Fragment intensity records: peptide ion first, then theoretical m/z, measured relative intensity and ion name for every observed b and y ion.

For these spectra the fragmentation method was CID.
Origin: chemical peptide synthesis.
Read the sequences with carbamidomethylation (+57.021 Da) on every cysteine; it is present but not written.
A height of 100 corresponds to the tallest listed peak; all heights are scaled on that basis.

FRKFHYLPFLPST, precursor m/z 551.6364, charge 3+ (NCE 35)
304.150  19.48 <y3>
496.777  2.60 <b7^2>
618.837  5.19 <b9^2>
675.380  100.00 <b10^2>
723.906  1.30 <b11^2>
767.422  19.48 <b12^2>

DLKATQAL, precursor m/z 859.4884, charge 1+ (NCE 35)
331.198  2.00 <y3>
357.213  6.00 <b3>
428.250  36.01 <b4>
432.245  2.00 <y4>
503.282  5.00 <y5>
529.298  29.00 <b5>
631.377  37.01 <y6>
657.357  62.99 <b6>
728.394  100.00 <b7>
744.461  56.01 <y7>

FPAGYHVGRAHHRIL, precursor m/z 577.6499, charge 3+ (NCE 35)
245.186  3.00 <y2>
316.166  1.00 <b3>
373.187  1.00 <b4>
401.287  3.00 <y3>
451.775  2.00 <y7^2>
480.286  7.00 <y8^2>
493.254  2.00 <b9^2>
528.772  100.00 <b10^2>
529.820  8.00 <y9^2>
536.250  2.00 <b5>
538.346  7.00 <y4>
597.302  2.00 <b11^2>
598.350  13.00 <y10^2>
675.405  3.00 <y5>
679.881  6.00 <y11^2>
708.392  32.01 <y12^2>
743.882  62.01 <b13^2>
746.442  2.00 <y6>
792.437  16.00 <y14^2>
959.565  3.00 <y8>

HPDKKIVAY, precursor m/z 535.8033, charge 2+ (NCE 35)
182.081  7.00 <y1>
235.119  27.00 <b2>
253.118  9.00 <y2>
350.146  5.00 <b3>
352.187  2.00 <y3>
361.234  1.00 <y6^2>
409.748  20.00 <b7^2>
445.266  50.98 <b8^2>
465.271  1.00 <y4>
467.274  100.00 <y8^2>
478.241  4.00 <b4>
593.366  4.00 <y5>
606.336  2.00 <b5>
719.420  4.00 <b6>
721.461  18.01 <y6>
818.488  10.00 <b7>
836.488  22.00 <y7>
889.525  3.00 <b8>
933.540  24.00 <y8>

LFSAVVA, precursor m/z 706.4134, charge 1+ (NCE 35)
288.192  2.00 <y3>
419.229  5.00 <b4>
446.261  2.00 <y5>
518.297  75.98 <b5>
617.366  100.00 <b6>

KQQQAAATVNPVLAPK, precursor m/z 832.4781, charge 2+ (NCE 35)
244.166  13.00 <y2>
257.161  6.00 <b2>
315.203  23.00 <y3>
385.219  8.00 <b3>
428.287  15.00 <y4>
463.756  2.00 <b9^2>
505.306  1.00 <y10^2>
513.278  6.00 <b4>
527.355  5.00 <y5>
569.304  9.00 <b11^2>
584.315  14.00 <b5>
618.838  5.00 <b12^2>
624.408  47.00 <y6>
640.372  2.00 <y13^2>
655.352  24.00 <b6>
675.380  8.00 <b13^2>
704.401  2.00 <y14^2>
710.899  12.00 <b14^2>
726.389  36.01 <b7>
738.451  52.98 <y7>
759.425  79.00 <b15^2>
768.431  30.00 <y15^2>
837.519  12.00 <y8>
926.505  31.01 <b9>
938.567  79.98 <y9>
1009.604  100.00 <y10>
1040.548  41.99 <b10>
1080.641  93.02 <y11>
1137.601  2.00 <b11>
1151.678  68.02 <y12>
1236.670  18.01 <b12>
1279.737  32.01 <y13>
1349.754  46.00 <b13>
1407.795  32.01 <y14>
1420.791  91.99 <b14>
1535.854  3.00 <y15>

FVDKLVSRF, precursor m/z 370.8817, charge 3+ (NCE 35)
166.086  3.00 <y1>
247.144  11.00 <b2>
254.648  3.00 <y4^2>
302.179  1.00 <b5^2>
311.190  2.00 <y5^2>
322.187  2.00 <y2>
351.713  4.00 <b6^2>
362.171  4.00 <b3>
375.237  2.00 <y6^2>
409.219  23.00 <y3>
432.751  100.00 <y7^2>
473.279  3.00 <b8^2>
482.285  30.00 <y8^2>
490.266  2.00 <b4>
508.288  10.00 <y4>
603.350  4.00 <b5>
621.372  5.00 <y5>

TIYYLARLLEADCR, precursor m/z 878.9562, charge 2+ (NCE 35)
335.150  64.99 <y2>
378.202  2.00 <b3>
450.177  2.00 <y3>
521.214  15.00 <y4>
541.266  1.00 <b4>
650.256  6.00 <y5>
690.359  1.00 <y11^2>
763.340  8.00 <y6>
771.890  2.00 <y12^2>
828.432  2.00 <y13^2>
881.488  1.00 <b7>
994.572  3.00 <b8>
1107.656  7.00 <b9>
1236.699  30.00 <b10>
1307.736  4.00 <b11>
1379.710  4.00 <y11>
1422.763  100.00 <b12>
1582.793  2.00 <b13>